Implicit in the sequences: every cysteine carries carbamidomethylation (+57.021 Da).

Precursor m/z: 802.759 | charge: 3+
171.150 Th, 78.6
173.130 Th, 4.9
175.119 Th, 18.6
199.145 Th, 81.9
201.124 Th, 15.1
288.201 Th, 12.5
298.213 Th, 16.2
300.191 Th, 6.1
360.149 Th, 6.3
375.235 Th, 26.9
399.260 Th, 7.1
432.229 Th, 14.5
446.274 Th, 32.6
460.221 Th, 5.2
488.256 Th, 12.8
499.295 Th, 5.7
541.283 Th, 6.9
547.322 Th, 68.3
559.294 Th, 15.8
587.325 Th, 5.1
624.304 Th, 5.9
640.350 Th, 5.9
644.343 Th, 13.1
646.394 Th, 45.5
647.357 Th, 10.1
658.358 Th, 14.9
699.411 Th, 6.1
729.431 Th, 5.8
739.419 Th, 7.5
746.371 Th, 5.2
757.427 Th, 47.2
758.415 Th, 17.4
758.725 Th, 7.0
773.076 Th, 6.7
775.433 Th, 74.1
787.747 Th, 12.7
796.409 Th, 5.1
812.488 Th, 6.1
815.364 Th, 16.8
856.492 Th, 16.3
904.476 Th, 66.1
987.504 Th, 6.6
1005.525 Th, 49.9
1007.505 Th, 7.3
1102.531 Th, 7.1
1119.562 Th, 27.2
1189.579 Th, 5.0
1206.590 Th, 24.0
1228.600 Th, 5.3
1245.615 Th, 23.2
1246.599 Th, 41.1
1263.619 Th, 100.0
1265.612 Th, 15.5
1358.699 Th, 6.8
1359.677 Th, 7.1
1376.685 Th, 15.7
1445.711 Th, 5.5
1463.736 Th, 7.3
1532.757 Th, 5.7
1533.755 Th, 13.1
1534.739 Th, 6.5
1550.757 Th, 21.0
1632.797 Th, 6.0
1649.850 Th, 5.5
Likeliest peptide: VVVTGMGIVSSIGSNTEEVTASLR
ID confidence: near certain, 99%
Not ruled out: nothing close
Bonds covered: 21 of 23
Neutral mass: 2405.255 Da
Order not fixed by the main ion series: G5-M6
Peaks accounted for:
171.150 → a2
173.130 → internal VT-CO
175.119 → y1
199.145 → b2
201.124 → internal VT
288.201 → y2
298.213 → b3
300.191 → internal VVT
360.149 → internal GSNT
375.235 → y3
399.260 → b4
446.274 → y4
547.322 → y5
587.325 → b6
644.343 → b7
646.394 → y6
729.431 → a8
739.419 → b8-H2O
757.427 → b8
758.415 → y7-NH3
775.433 → y7
856.492 → b9
904.476 → y8
987.504 → y9-H2O
1005.525 → y9
1102.531 → y10-NH3
1119.562 → y10
1189.579 → y11-NH3
1206.590 → y11
1245.615 → y12-H2O
1246.599 → y12-NH3
1263.619 → y12
1358.699 → y13-H2O
1359.677 → y13-NH3
1376.685 → y13
1445.711 → y14-H2O
1463.736 → y14
1532.757 → y15-H2O
1533.755 → y15-NH3
1550.757 → y15
1632.797 → y16-NH3
1649.850 → y16

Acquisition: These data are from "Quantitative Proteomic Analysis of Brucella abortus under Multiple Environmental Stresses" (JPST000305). The sample is from Brucella abortus. The protein sample was treated with trypsin for digestion. Instrument | Q Exactive.